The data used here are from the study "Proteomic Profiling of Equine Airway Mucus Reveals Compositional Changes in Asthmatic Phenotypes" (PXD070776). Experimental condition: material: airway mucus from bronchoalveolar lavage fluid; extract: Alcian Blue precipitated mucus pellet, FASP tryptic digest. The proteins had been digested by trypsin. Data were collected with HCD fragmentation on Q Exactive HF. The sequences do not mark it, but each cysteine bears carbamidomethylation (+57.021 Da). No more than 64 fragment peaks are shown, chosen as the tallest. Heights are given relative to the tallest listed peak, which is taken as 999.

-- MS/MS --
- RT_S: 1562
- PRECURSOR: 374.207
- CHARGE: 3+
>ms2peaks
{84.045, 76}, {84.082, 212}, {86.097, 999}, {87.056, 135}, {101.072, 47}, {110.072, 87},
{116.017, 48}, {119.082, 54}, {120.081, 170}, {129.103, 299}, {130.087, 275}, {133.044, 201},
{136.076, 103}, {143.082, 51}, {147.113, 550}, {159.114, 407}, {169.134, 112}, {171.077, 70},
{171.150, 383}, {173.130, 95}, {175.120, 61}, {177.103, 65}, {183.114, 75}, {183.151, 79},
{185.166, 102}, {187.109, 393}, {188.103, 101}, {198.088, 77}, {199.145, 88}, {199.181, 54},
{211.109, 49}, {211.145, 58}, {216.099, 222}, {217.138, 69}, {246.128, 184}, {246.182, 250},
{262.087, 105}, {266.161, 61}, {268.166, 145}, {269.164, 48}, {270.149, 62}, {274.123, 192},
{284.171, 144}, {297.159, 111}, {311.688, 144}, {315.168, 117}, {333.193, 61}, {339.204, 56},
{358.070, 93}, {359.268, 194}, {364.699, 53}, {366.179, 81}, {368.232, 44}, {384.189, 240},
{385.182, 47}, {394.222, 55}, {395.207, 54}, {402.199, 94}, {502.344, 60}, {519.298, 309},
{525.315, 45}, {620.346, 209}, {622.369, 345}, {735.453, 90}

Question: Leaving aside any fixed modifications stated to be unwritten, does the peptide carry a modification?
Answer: No, nothing to report.

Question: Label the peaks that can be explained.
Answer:
- 147.113: y1
- 246.182: y2
- 359.268: y3
- 519.298: y4
- 620.346: y5
- 216.099: b2
- 315.168: b3
- 402.199: b4
- 129.103: y1-H2O
- 130.087: y1-NH3
- 198.088: b2-H2O
- 297.159: b3-H2O
- 384.189: b4-H2O
- 87.056: a1
- 188.103: a2
- 159.114: int VS-CO
- 187.109: int VS
- 246.128: int CL-CO
- 262.087: int TC
- 274.123: int CL
- 84.082: imm(K-NH3)
- 86.097: imm(L/I)
- 133.044: imm(C(cam))

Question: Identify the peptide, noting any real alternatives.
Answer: NTVSVTCLVK
ID confidence: 99%

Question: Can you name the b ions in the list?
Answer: b2, b3 and b4.